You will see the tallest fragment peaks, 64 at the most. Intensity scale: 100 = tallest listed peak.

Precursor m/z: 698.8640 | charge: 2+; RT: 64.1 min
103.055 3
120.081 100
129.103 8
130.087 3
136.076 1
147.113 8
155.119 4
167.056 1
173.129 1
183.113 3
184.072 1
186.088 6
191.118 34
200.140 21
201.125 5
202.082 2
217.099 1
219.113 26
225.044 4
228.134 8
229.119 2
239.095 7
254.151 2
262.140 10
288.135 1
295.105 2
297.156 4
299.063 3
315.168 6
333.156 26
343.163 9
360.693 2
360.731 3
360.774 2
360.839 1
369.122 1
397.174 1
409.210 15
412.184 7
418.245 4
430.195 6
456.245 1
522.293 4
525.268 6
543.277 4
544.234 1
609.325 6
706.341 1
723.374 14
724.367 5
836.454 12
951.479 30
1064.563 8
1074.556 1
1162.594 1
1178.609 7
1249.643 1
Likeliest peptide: FANIDINSLFDK, probability 99%
PTMs: none; Calculated mass: 1395.7034 Da; Error: +7.2 ppm; Intensity explained: 85%; From protein: PH domain-containing protein DDB_G0275795 (DDB_G0275795, Q1ZXL0); Residues: 775-786; Observed mass: 1395.713 Da; Residues whose order the peaks leave open: none
Ion assignments: 120.081 imm(F), 129.103 y(1)-H2O, 130.087 y(1)-NH3, 147.113 y(1), 173.129 internal SL-CO, 183.113 internal SL-H2O, 184.072 internal NS-H2O, 186.088 internal AN, 191.118 a(2), 200.140 internal NI-CO, 201.125 internal SL, 202.082 internal NS, 219.113 b(2), 228.134 internal NI, 229.119 internal ID, 262.140 y(2), 297.156 internal INS-H2O, 315.168 internal INS, 333.156 b(3), 343.163 internal NID, 409.210 y(3), 430.195 internal DINS, 456.245 internal NIDI, 522.293 y(4), 609.325 y(5), 706.341 y(6)-NH3, 723.374 y(6), 836.454 y(7), 951.479 y(8), 1064.563 y(9), 1178.609 y(10), 1249.643 y(11)

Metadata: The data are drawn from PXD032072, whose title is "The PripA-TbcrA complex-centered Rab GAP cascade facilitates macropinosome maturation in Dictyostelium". In terms of species, the sample is from Dictyostelium discoideum. The study identifies the PripA-TbcrA complex acting as a Rab GAP cascade during macropinosome maturation in Dictyostelium. Proteins bound to PripA-GFP were pulled down with anti-GFP beads, separated by SDS-PAGE, and each lane was cut into three slices for LC-MS/MS. Proteolysis was carried out with trypsin. Instrument: Q Exactive; fragmentation: HCD.